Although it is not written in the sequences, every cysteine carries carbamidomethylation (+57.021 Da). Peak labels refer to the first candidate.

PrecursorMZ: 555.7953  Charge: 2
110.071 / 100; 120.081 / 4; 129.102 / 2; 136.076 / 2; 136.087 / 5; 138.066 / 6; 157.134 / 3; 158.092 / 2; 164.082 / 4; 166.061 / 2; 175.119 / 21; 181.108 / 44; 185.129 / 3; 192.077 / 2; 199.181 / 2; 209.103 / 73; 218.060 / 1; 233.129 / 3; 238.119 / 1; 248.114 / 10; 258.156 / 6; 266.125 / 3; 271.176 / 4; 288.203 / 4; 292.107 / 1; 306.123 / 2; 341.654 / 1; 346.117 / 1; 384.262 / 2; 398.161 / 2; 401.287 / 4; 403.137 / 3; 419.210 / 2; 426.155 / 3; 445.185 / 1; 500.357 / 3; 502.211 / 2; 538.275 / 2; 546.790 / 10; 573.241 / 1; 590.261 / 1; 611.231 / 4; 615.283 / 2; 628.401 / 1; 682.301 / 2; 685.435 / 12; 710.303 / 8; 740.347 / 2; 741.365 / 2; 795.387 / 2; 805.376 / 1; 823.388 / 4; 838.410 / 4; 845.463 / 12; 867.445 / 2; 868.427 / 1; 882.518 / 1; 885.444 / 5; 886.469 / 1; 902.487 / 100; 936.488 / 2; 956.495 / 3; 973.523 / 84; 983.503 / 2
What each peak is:
ion	m/z
y1 +R	175.119
y2 +L	288.203
y3 +L	401.287
y4 +V	500.357
y6 +GQ	685.435
y7 +C	845.463
y8 +G	902.487
y9 +A	973.523
b2 +HA	209.103
b3 +G	266.125
b4 +C	426.155
b6 +GQ	611.231
b6²⁺	306.123
b7 +V	710.303
b8 +L	823.388
y1-NH3	158.092
y2-NH3	271.176
y3-NH3	384.262
y9-NH3	956.495
b3-H2O	248.114
b8-H2O	805.376
a2	181.108
a4	398.161
parent-H2O²⁺	546.790
internal GC	218.060
internal CGQ	346.117
internal GCGQ	403.137
internal CGQV	445.185
immonium H	110.071
Possible peptides:
- HAGCGQVLLR, 0.99
Mods: only the fixed ones | Formula: C46H79N17O13S | Error: -0.3 ppm | Matched intensity: 86% | Backbone bonds with an ion: 8 of 9 | Residues the ladder does not order: G5-Q6

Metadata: The sample: run type: standard. Fragmentation technique: HCD. The sample consists of synthetic peptides.